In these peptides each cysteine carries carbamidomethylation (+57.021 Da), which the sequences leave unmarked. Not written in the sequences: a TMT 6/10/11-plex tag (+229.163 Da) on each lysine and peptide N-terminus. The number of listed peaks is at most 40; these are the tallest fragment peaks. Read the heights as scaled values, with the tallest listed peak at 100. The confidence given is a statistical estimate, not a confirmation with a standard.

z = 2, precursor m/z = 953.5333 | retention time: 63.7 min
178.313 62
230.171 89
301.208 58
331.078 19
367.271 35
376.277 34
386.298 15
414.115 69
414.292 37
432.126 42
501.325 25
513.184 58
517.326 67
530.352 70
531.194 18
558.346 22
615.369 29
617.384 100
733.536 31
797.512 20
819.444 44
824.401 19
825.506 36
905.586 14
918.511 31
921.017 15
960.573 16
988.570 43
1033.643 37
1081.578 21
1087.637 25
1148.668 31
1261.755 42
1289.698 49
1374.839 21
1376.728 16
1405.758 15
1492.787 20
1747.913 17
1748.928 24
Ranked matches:
  AISGGPLYVSDSPGK, probability 90%
Calculated mass: 1905.0613 Da | Mass error: -4.9 ppm | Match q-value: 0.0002
Annotation:
178.313 62 unknown
230.171 89 cleaved tag
301.208 58 b(1)
331.078 19 unknown
367.271 35 unknown
376.277 34 y(1)
386.298 15 a(2)
414.115 69 unknown
414.292 37 b(2)
432.126 42 unknown
501.325 25 b(3)
513.184 58 unknown
517.326 67 unknown
530.352 70 y(3)
531.194 18 unknown
558.346 22 b(4)
615.369 29 b(5)
617.384 100 y(4)
733.536 31 unknown
797.512 20 a(7)
819.444 44 y(6)
824.401 19 unknown
825.506 36 b(7)
905.586 14 unknown
918.511 31 y(7)
921.017 15 unknown
960.573 16 a(8)
988.570 43 b(8)
1033.643 37 unknown
1081.578 21 y(8)
1087.637 25 b(9)
1148.668 31 unknown
1261.755 42 unknown
1289.698 49 b(11)
1374.839 21 unknown
1376.728 16 b(12)
1405.758 15 y(12)
1492.787 20 y(13)
1747.913 17 unknown
1748.928 24 unknown

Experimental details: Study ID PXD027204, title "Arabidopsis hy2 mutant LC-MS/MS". Sample from Arabidopsis thaliana. Enzyme used for proteolysis: trypsin. Instrument: Orbitrap Fusion Lumos (fragmentation by HCD).